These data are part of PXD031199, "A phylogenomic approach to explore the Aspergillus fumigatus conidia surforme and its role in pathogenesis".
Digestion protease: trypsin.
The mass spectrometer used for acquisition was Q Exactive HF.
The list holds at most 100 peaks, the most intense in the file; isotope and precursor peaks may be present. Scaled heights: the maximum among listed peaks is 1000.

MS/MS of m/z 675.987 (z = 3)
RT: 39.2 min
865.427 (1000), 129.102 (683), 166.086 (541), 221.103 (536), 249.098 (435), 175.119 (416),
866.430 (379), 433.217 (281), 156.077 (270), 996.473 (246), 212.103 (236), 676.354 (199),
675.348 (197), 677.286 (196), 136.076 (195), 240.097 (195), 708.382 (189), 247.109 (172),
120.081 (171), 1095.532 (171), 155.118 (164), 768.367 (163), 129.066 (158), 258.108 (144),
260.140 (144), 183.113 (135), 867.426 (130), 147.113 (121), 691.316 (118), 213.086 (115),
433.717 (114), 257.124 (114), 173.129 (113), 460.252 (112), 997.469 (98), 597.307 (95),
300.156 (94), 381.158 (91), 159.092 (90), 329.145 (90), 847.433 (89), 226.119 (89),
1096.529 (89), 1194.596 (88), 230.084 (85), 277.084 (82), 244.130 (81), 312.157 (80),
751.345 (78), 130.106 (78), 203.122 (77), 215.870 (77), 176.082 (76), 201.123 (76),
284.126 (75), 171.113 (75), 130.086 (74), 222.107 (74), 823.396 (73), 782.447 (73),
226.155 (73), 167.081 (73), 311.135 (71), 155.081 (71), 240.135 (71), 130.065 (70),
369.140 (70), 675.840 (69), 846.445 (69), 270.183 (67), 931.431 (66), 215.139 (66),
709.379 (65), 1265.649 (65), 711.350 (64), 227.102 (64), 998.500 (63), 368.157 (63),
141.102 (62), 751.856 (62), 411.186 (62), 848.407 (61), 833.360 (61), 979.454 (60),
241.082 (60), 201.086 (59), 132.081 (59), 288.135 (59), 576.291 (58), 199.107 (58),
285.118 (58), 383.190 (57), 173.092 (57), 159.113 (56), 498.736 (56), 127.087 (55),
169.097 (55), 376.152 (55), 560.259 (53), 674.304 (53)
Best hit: VM[+15.9949]EQQEAVVMPGNHAVDR - 99%
Molecular formula: C83H136N26O29S2 | Bonds covered: 12 of 17 | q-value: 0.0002 | Order not shown by the fragments: V1-M2, Q4-E6, A15-D17
What each peak is:
y1	175.119
b2-64	183.113
b2	247.109
internal AVV	270.183
internal EAV	300.156
internal QEA-18	311.135
b3-64	312.157
internal QEA	329.145
b3	376.152
y8^2+	433.217
y8^2+ isotope	433.717
y4	460.252
y9^2+	498.736
internal PGNHAV	576.291
y5	597.307
y6	711.350
y7-17	751.345
y7	768.367
y8-18	847.433
y8-17	848.407
y8	865.427
y8 isotope	866.430
y8 2nd isotope	867.426
b8	931.431
y9-17	979.454
y9	996.473
y9 isotope	997.469
y10	1095.532
y10 isotope	1096.529
y11	1194.596
y12	1265.649